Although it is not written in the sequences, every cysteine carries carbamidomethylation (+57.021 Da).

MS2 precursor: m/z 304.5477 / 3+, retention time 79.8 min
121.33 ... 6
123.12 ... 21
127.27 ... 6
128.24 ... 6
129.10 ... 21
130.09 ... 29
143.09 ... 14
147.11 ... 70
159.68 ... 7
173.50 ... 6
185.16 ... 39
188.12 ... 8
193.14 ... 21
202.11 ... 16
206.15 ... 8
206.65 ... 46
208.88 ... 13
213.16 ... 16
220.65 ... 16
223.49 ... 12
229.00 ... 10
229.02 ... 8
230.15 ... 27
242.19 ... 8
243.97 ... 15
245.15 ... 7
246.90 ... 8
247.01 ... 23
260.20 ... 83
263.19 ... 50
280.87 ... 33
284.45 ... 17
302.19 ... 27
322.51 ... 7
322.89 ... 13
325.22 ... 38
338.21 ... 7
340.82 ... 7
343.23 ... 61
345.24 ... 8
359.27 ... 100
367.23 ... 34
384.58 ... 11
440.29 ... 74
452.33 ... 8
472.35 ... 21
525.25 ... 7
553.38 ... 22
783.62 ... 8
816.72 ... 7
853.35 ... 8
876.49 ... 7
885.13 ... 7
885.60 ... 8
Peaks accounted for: y3 at 359.27 | y2 at 260.20 | b4 at 440.29 | y1 at 147.11 | b3 at 343.23 | int. IV-28 at 185.16 | b3-18 at 325.22 | y1-17 at 130.09 | b2 at 230.15 | b5 at 553.38 | y1-18 at 129.10 | y4 at 472.35 | int. IV at 213.16 | b4(2+) at 220.65 | y2-18 at 242.19
Peptide call: TKLPIVIK - 99%
Modifications: none | Calculated monoisotopic mass: 910.6215 Da | Precursor mass error: -0.3 ppm | Matched intensity: 54% | Backbone bonds with an ion: 6 of 7 | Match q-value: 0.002 | Protein match: L-lactate dehydrogenase (cytochrome) (CYB2, P00175) | Protein positions: 422-429 | Protein's organism: Saccharomyces cerevisiae

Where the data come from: Organism of origin: Saccharomyces cerevisiae. The sample: material: mitochondria (mitoplasts); genotype: wild type; extract: anti-succinyllysine enrichment. Enzyme: trypsin. Fragmentation: HCD; instrument: LTQ Orbitrap Elite.